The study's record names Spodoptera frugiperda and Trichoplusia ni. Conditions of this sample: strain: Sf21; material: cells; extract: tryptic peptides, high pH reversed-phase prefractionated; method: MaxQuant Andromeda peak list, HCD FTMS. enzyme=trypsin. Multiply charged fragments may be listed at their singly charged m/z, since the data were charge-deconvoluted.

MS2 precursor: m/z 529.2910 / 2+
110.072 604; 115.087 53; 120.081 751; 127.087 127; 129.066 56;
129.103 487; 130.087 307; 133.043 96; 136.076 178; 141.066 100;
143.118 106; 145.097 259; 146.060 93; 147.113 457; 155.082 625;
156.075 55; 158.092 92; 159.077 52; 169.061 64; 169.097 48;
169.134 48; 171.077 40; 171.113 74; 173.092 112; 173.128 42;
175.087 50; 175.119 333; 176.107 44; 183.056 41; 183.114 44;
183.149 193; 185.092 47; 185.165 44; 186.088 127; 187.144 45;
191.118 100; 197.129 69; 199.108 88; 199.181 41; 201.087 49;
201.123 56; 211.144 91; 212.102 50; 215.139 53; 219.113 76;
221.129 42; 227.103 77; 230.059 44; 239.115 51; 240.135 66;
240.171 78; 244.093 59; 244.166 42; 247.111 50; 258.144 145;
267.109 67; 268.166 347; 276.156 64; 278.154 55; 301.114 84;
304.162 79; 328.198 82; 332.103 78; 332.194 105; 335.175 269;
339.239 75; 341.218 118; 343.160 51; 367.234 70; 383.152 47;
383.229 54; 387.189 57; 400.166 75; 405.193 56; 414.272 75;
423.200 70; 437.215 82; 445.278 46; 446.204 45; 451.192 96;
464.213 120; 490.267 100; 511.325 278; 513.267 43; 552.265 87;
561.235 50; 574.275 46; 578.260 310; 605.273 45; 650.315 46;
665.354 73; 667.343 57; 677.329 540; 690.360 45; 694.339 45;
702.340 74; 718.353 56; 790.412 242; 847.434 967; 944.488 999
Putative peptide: IPGIVNEGMK
Certainty: almost certain
Modifications: none
Elemental formula: C46H80N12O14S
Explained intensity: 42%
Cleavages seen: 9 of 9
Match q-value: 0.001
Residues whose order the peaks leave open: none
Annotation: 129.103 -> y1-H2O, 130.087 -> y1-NH3, 147.113 -> y1, 183.149 -> a2, 211.144 -> b2, 240.171 -> a3, 268.166 -> b3, 278.154 -> y2, 301.114 -> internal NEG, 335.175 -> y3, 343.160 -> internal VNE, 367.234 -> internal PGIV, 446.204 -> y4-H2O, 464.213 -> y4, 561.235 -> y5-NH3, 578.260 -> y5, 677.329 -> y6, 790.412 -> y7, 847.434 -> y8, 944.488 -> y9